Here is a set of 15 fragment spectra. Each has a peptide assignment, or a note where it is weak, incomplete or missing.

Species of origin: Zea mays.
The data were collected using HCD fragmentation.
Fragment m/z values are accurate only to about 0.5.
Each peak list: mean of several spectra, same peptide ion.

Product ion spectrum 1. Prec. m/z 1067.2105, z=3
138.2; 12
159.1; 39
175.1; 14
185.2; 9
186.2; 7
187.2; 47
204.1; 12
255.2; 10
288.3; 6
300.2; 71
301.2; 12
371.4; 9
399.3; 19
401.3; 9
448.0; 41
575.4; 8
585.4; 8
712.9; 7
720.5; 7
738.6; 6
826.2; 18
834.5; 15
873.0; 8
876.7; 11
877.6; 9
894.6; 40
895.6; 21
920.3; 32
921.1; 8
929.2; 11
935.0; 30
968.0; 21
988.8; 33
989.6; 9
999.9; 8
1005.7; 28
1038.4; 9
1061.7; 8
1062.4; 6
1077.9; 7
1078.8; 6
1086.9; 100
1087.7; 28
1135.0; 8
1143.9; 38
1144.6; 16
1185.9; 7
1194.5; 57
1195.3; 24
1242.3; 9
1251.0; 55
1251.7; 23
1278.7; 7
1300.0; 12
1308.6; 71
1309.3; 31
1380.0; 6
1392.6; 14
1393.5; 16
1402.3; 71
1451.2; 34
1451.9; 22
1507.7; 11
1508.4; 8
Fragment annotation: 175.1 is y1 +R | 575.4 is y4 +PFR | 288.3 is y4²⁺ | 894.6 is y7 +YGV | 448.0 is y7²⁺ | 712.9 is y13²⁺ | 826.2 is y15²⁺ +PE | 876.7 is y16²⁺ +T | 920.3 is y17²⁺ +S | 988.8 is y18²⁺ +H | 1086.9 is y20²⁺ +PV | 1143.9 is y21²⁺ +N | 1194.5 is y22²⁺ +T | 1251.0 is y23²⁺ +L | 834.5 is y23³⁺ | 1308.6 is y24²⁺ +D | 1451.2 is y26²⁺ +VW | 968.0 is y26³⁺ | 1507.7 is y27²⁺ +L | 1005.7 is y27³⁺ | 187.2 is b2 +SV | 300.2 is b3 +L | 399.3 is b4 +V | 585.4 is b5 +W | 371.4 is a4 | 1038.4 is y19²⁺ or y28³⁺ | 159.1 is imm. W | 895.6 is y7 isotope
Putative IDs:
1. SVLVWDLTNPVHSTPESGVTADYGVPFRR (prob. 99%)
Molecular formula: C144H219N39O44

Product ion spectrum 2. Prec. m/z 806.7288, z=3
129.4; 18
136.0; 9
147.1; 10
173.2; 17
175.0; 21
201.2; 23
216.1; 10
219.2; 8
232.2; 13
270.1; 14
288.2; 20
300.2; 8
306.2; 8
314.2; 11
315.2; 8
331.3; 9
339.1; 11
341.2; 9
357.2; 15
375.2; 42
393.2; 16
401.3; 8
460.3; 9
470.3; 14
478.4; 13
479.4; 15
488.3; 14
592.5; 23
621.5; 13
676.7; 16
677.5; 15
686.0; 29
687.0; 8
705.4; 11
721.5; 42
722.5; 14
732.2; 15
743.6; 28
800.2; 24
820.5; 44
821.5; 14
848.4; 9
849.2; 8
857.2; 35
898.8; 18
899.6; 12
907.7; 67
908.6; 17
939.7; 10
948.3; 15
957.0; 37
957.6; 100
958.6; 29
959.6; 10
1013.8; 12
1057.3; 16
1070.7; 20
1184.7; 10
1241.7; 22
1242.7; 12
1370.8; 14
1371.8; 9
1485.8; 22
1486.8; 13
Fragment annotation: 232.2 is y2 +GR | 331.3 is y3 +V | 478.4 is y4 +F | 592.5 is y5 +N | 721.5 is y6 +E | 820.5 is y7 +V | 957.6 is y8 +H | 479.4 is y8²⁺ | 1070.7 is y9 +I | 1184.7 is y10 +N | 1241.7 is y11 +G | 621.5 is y11²⁺ | 1370.8 is y12 +E | 686.0 is y12²⁺ | 1485.8 is y13 +D | 743.6 is y13²⁺ | 857.2 is y15²⁺ +NL | 907.7 is y16²⁺ +T | 957.0 is y17²⁺ +V | 1013.8 is y18²⁺ +I | 1057.3 is y19²⁺ +S | 705.4 is y19³⁺ | 306.2 is b3 +SSM | 393.2 is b4 +S | 314.2 is y3-NH3 | 460.3 is y4-H2O | 288.2 is b3-H2O | 375.2 is b4-H2O | 488.3 is b5-H2O | 147.1 is a2 | 175.0 is b2 or y1 | 800.2 is y14²⁺ or b15²⁺ | 722.5 is y6 isotope | 821.5 is y7 isotope | 958.6 is y8 isotope | 1242.7 is y11 isotope | 1371.8 is y12 isotope | 1486.8 is y13 isotope
Putative IDs:
1. SSMSIVTNLDEGNIHVENFVGR (prob. 99%)
Molecular formula: C102H164N30O36S

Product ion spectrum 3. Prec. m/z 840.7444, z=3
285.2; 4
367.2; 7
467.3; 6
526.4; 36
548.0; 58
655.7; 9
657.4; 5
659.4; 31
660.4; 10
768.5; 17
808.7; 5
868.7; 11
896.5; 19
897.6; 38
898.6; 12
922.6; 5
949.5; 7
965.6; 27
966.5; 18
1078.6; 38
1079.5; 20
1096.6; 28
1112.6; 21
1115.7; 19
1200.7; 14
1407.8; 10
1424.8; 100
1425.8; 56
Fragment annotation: 659.4 is y6 | 897.6 is y8 +TH | 1112.6 is y10 +SQ | 1424.8 is y13 +PQS | 526.4 is b5 | 768.5 is b7 +NQ | 896.5 is b8 +Q | 1096.6 is b10 +SI | 1407.8 is y13-NH3 | 965.6 is b9-H2O | 1078.6 is b10-H2O | 922.6 is b17-H2O²⁺ | 655.7 is y12-H2O²⁺ or y12-NH3²⁺ | 660.4 is y6 isotope | 898.6 is y8 isotope | 1079.5 is b10-H2O isotope | 1425.8 is y13 isotope
Putative IDs:
1. SSTHLNQQSIPQSSQTHEAGNLR (prob. 90%)
Molecular formula: C102H166N36O39

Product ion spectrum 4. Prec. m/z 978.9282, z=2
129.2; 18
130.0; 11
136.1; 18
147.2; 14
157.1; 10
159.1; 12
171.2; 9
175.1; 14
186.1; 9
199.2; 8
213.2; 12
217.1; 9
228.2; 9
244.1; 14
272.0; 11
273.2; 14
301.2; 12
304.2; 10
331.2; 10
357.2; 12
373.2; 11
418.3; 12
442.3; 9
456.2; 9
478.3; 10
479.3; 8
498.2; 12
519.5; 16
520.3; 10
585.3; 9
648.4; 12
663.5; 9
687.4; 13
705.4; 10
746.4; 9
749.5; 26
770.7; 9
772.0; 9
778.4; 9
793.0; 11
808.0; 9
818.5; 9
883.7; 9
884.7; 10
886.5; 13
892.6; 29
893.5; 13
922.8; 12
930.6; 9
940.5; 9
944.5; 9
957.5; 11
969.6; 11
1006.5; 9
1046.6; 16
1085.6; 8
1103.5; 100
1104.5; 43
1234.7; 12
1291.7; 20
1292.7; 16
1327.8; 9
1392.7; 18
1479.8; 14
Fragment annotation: 418.3 is y4 | 519.5 is y5 +T | 892.6 is y8 +PFE | 1006.5 is y9 +N | 1103.5 is y10 +P | 1234.7 is y11 +M | 1291.7 is y12 +G | 1392.7 is y13 +T | 1479.8 is y14 +S | 175.1 is b2 +SS | 478.3 is b5 +SSE | 129.2 is y1-H2O | 778.4 is y7-NH3 | 1085.6 is y10-H2O | 157.1 is b2-H2O | 244.1 is b3-H2O | 331.2 is b4-H2O | 705.4 is b8-H2O | 147.2 is y1 or a2 | 648.4 is y6 or b7-H2O | 893.5 is y8 isotope | 1104.5 is y10 isotope | 1292.7 is y12 isotope
Putative IDs:
1. SSSSESTGMPNPFETAEAK (prob. 99%)
Molecular formula: C80H125N21O34S

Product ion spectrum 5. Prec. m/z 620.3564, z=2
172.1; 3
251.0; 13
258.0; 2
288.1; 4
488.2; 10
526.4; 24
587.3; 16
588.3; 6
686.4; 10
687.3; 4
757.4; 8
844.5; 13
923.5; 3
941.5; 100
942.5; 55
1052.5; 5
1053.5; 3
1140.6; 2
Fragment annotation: 488.2 is y4 | 587.3 is y5 +V | 686.4 is y6 +V | 757.4 is y7 +A | 844.5 is y8 +S | 941.5 is y9 +P | 1140.6 is y11 +AQ | 923.5 is y9-H2O | 1052.5 is y10-NH3 | 526.4 is y10-H2O²⁺ | 588.3 is y5 isotope | 687.3 is y6 isotope | 942.5 is y9 isotope | 1053.5 is y10-NH3 isotope
Putative IDs:
1. VAQPSAVVLAER (prob. 99%)
Molecular formula: C54H94N16O17

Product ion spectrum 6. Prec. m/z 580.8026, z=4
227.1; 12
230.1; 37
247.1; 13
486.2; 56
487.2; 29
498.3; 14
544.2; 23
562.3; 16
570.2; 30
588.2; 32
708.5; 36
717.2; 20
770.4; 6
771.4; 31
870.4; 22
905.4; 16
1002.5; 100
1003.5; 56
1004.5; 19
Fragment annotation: 905.4 is y8 | 1002.5 is y9 +P | 588.2 is b5 | 570.2 is b5-H2O | 717.2 is b6-H2O | 708.5 is y13²⁺ or b13²⁺ | 1003.5 is y9 isotope
Putative IDs:
1. TPQC(cam)TM(ox)LGALTKPSDESVLKK (prob. 90%)
Molecular formula: C98H170N26O34S2

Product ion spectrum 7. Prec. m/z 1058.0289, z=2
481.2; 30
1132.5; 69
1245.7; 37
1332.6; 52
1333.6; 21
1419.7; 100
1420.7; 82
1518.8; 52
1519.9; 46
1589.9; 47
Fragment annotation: 1132.5 is y10 | 1245.7 is y11 +L | 1332.6 is y12 +S | 1419.7 is y13 +S | 1518.8 is y14 +V | 1589.9 is y15 +A | 1333.6 is y12 isotope | 1420.7 is y13 isotope | 1519.9 is y14 isotope
Putative IDs:
1. VNGPSAAVSSLYSFSGGPVYR (prob. 90%)
Molecular formula: C95H143N25O30

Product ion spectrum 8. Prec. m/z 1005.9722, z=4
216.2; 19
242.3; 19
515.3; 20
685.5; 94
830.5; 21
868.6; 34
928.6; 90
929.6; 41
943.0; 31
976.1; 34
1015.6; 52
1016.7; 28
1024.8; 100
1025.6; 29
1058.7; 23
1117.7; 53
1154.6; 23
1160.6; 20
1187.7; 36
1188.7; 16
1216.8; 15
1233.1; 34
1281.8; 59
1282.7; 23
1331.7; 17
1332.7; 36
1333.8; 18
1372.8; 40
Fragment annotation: 1154.6 is y9 | 1024.8 is y17²⁺ | 1117.7 is y18²⁺ +W | 1281.8 is y21²⁺ +VDN | 685.5 is b6 | 928.6 is b8 +GW | 1015.6 is b9 +S | 1187.7 is b11 +AT | 1331.7 is b13 +SG | 242.3 is a2 | 1058.7 is a10 | 929.6 is b8 isotope | 1016.7 is b9 isotope | 1188.7 is b11 isotope
Putative IDs:
1. RLTNTVGWSATSGQVDNWVYEEANSTFIEDEAM(ox)RK (prob. 85%)
2. something unlisted (prob. 15%)
Molecular formula: C173H262N48O61S

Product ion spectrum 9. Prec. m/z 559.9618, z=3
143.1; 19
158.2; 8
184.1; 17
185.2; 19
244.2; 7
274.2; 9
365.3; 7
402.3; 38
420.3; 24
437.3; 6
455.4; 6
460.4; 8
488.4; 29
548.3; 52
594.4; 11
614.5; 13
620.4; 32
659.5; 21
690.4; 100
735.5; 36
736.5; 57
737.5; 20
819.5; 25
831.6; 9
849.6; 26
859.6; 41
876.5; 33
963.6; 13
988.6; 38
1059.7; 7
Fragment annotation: 548.3 is y4 | 690.4 is y6 +AA | 819.5 is y7 +E | 876.5 is y8 +G | 963.6 is y9 +S | 488.4 is b4 | 859.6 is b9 | 988.6 is b10 +E | 1059.7 is b11 +A | 158.2 is y1-NH3 | 460.4 is a4 | 831.6 is a9
Putative IDs:
1. RFLAAVGSGEAAEPFR (prob. 90%)
Molecular formula: C75H116N22O22

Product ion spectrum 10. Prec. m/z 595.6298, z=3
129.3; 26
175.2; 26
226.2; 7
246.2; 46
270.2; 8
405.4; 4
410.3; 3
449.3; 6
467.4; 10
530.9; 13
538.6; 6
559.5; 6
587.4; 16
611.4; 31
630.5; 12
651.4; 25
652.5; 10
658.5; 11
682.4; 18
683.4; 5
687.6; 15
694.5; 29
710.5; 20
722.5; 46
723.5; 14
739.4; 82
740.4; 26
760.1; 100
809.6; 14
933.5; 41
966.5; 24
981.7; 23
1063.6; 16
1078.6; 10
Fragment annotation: 175.2 is y1 +R | 246.2 is y2 +A | 611.4 is y5 +YSD | 682.4 is y6 +A | 739.4 is y7 +G | 966.5 is y10 +GGL | 1063.6 is y11 +P | 651.4 is b5 | 722.5 is b6 +A | 410.3 is b7²⁺ +P | 933.5 is b9 +GG | 467.4 is b9²⁺ | 405.4 is a3 | 694.5 is a6 | 652.5 is b5 isotope | 683.4 is y6 isotope | 723.5 is b6 isotope | 740.4 is y7 isotope
Putative IDs:
1. RYLAM(ox)APGGLGAYSDAR (prob. 99%)
Molecular formula: C77H121N23O24S

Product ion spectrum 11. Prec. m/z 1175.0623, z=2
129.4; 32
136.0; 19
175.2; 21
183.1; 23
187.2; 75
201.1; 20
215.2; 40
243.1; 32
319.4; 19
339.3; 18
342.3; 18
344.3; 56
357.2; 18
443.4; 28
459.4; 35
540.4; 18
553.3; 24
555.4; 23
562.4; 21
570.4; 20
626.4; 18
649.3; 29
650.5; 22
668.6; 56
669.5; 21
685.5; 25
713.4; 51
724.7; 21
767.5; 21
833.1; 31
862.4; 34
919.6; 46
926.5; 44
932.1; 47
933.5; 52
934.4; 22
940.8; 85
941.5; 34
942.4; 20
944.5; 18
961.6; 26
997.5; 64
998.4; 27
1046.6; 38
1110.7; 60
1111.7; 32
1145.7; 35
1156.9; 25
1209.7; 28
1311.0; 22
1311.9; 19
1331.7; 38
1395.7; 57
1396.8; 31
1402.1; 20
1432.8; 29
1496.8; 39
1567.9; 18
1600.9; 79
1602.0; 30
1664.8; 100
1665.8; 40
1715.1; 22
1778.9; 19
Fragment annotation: 175.2 is y1 +R | 319.4 is y3 +GS | 626.4 is y5 +C(cam)M(ox) | 713.4 is y6 +S | 926.5 is y8 +NV | 997.5 is y9 +A | 1110.7 is y10 +L | 1209.7 is y11 +V | 1395.7 is y13 +GE | 1496.8 is y14 +T | 1567.9 is y15 +A | 1664.8 is y16 +P | 833.1 is y16²⁺ | 1778.9 is y17 +N | 215.2 is b2 +TI | 344.3 is b3 +E | 443.4 is b4 +V | 685.5 is b6 +QN | 553.3 is b5-H2O | 187.2 is a2 | 998.4 is y9 isotope | 1111.7 is y10 isotope | 1396.8 is y13 isotope | 1665.8 is y16 isotope
Putative IDs:
1. TIEVQNPATGEVLANVSC(cam)M(ox)GSR (prob. 99%)
Molecular formula: C95H161N29O36S2

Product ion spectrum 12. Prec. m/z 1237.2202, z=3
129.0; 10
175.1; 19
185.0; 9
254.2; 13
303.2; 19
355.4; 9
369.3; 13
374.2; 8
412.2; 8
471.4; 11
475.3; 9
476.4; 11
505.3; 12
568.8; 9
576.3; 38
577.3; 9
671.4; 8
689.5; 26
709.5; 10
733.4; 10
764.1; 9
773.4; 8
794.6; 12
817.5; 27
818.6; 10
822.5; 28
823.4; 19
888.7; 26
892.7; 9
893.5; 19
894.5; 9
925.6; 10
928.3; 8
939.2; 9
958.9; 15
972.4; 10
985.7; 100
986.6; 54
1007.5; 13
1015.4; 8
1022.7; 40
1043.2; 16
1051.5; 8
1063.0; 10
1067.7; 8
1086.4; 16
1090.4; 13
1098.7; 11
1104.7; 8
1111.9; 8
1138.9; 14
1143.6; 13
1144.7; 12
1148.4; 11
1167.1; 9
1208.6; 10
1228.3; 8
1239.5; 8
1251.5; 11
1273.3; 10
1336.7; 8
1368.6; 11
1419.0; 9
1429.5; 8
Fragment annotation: 175.1 is y1 +R | 303.2 is y2 +Q | 374.2 is y3 +A | 475.3 is y4 +T | 576.3 is y5 +T | 689.5 is y6 +L | 817.5 is y7 +Q | 888.7 is y8 +A | 1143.6 is y11 +GTP | 254.2 is b2 +RP | 412.2 is b4 +SA | 709.5 is b7 +PTV | 355.4 is b7²⁺ | 822.5 is b8 +I | 893.5 is b9 +A | 1022.7 is b10 +E | 1336.7 is b13-NH3 | 129.0 is a1 | 928.3 is b18²⁺ or y17²⁺ | 985.7 is y9 or b19²⁺ | 577.3 is y5 isotope | 818.6 is y7 isotope | 894.5 is b9 isotope
Putative IDs:
1. RPSAPTVIAETDDTANDTNGEDS(ph)EGTPAQLTTAQR (prob. 55%)
2. RPSAPTVIAETDDT(ph)ANDTNGEDSEGTPAQLTTAQR (prob. 15%)
3. RPSAPTVIAETDDTANDT(ph)NGEDSEGTPAQLTTAQR (prob. 15%)
4. RPSAPTVIAET(ph)DDTANDTNGEDSEGTPAQLTTAQR (prob. 10%)
Too few site-determining ions to place the modification firmly.

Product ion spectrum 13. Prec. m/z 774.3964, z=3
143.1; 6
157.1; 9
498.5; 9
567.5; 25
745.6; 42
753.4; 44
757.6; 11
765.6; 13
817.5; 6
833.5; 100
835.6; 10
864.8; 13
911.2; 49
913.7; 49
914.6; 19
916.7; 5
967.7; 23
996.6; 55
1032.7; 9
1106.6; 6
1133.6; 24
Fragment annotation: 745.6 is y6 | 913.7 is y8 +PA | 833.5 is b7 | 996.6 is b8 +Y | 1133.6 is b9 +H | 567.5 is b9²⁺ | 753.4 is b12²⁺ +QM(ox)P | 911.2 is b15²⁺ +APF | 967.7 is b16²⁺ +I | 914.6 is y8 isotope
Putative IDs:
1. RLPTSYDYHQM(ox)PAPFIQIK (prob. 90%)
Molecular formula: C107H161N27O29S

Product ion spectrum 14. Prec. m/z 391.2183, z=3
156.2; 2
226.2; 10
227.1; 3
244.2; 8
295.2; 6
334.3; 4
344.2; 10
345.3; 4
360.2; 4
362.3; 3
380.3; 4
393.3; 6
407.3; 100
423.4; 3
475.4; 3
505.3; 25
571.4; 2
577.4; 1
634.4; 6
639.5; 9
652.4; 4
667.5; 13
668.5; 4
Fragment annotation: 505.3 is y4 | 652.4 is y5 +F | 407.3 is b3 +RLH | 667.5 is b5 +IF | 334.3 is b5²⁺ | 639.5 is a5 | 668.5 is b5 isotope
Putative IDs:
1. RLHIFPM(ox)NK (prob. 90%)
Molecular formula: C53H86N16O12S

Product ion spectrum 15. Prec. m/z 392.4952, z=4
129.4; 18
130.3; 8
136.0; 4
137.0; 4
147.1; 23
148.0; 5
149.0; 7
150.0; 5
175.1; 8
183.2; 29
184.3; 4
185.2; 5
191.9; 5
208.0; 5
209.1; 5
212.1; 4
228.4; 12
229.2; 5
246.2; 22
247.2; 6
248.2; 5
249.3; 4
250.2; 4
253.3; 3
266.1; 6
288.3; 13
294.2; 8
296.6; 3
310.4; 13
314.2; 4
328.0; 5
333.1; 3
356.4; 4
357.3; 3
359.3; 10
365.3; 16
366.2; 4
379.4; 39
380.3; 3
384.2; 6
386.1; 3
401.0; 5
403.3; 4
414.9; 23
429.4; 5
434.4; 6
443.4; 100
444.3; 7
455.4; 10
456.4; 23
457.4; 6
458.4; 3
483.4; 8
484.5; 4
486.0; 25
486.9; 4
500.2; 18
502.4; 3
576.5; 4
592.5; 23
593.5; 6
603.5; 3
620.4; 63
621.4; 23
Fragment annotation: 147.1 is y1 +K | 246.2 is y2 +V | 359.3 is y3 +I | 456.4 is y4 +P | 592.5 is y11²⁺ | 384.2 is b4 | 483.4 is b5 +V | 620.4 is b6 +H | 379.4 is b7²⁺ +H | 414.9 is b8²⁺ +A | 443.4 is b9²⁺ +G | 500.2 is b10²⁺ +L | 455.4 is a5 | 457.4 is y4 isotope | 484.5 is b5 isotope | 621.4 is b6 isotope
Putative IDs:
1. RGIGVHHAGLLPIVK (prob. 99%)
Molecular formula: C72H123N23O16